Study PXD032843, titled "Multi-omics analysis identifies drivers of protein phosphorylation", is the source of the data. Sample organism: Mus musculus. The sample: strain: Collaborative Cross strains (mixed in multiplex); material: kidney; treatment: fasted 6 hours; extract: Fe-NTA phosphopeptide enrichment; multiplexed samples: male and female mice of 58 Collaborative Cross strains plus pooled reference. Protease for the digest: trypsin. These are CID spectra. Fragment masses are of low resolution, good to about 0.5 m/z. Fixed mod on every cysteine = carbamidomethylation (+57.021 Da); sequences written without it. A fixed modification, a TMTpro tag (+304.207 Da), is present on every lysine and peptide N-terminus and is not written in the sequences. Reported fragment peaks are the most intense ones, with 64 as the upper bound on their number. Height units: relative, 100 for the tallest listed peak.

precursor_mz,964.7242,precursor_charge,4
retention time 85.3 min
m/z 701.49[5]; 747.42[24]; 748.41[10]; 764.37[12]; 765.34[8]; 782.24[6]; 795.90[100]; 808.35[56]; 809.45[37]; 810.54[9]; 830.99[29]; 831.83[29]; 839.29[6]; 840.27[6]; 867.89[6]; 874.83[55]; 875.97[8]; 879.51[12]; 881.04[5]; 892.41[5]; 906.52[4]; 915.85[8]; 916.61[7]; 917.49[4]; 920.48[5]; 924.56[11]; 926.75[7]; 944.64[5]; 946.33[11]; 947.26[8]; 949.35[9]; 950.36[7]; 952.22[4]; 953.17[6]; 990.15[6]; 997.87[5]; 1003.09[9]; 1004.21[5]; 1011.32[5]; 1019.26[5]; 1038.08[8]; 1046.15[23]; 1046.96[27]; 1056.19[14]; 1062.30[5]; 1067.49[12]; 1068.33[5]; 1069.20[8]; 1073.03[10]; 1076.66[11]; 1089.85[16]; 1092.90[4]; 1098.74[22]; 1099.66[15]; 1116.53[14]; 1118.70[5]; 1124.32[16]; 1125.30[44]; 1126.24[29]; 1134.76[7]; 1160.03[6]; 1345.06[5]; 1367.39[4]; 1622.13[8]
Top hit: DEVVS(ph)PLPSALQGSSGSLSAPPAASVTSAPSTSSSSR, probability 85%
Mods: phosphorylation on S5; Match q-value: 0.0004; Protein match: 7SK snRNA methylphosphate capping enzyme (Mepce, Q8K3A9); Organism: Mus musculus; Residues whose order the peaks leave open: D1-V4, S5-P6, L7-Q12, G13-S14, G16-L18, A20-V26, T27-S28, P30-R37
Labelled peaks:
m/z 701.49[5] <?>; 747.42[24] <b4>; 748.41[10] <b4 isotope>; 764.37[12] <?>; 765.34[8] <?>; 782.24[6] <?>; 795.90[100] <?>; 808.35[56] <y8>; 809.45[37] <y8 isotope>; 810.54[9] <?>; 830.99[29] <y18++>; 831.83[29] <?>; 839.29[6] <?>; 840.27[6] <?>; 867.89[6] <?>; 874.83[55] <y19++>; 875.97[8] <?>; 879.51[12] <y9>; 881.04[5] <?>; 892.41[5] <?>; 906.52[4] <?>; 915.85[8] <?>; 916.61[7] <?>; 917.49[4] <?>; 920.48[5] <?>; 924.56[11] <?>; 926.75[7] <?>; 944.64[5] <?>; 946.33[11] <?>; 947.26[8] <?>; 949.35[9] <?>; 950.36[7] <?>; 952.22[4] <?>; 953.17[6] <?>; 990.15[6] <?>; 997.87[5] <?>; 1003.09[9] <y22++>; 1004.21[5] <?>; 1011.32[5] <b6>; 1019.26[5] <?>; 1038.08[8] <?>; 1046.15[23] <b18-H2O++>; 1046.96[27] <y23++>; 1056.19[14] <?>; 1062.30[5] <?>; 1067.49[12] <y11>; 1068.33[5] <y11 isotope>; 1069.20[8] <?>; 1073.03[10] <?>; 1076.66[11] <?>; 1089.85[16] <y24++ or b19-H2O++>; 1092.90[4] <?>; 1098.74[22] <b19++>; 1099.66[15] <?>; 1116.53[14] <?>; 1118.70[5] <y25++>; 1124.32[16] <?>; 1125.30[44] <b20-H2O++>; 1126.24[29] <?>; 1134.76[7] <?>; 1160.03[6] <?>; 1345.06[5] <?>; 1367.39[4] <?>; 1622.13[8] <?>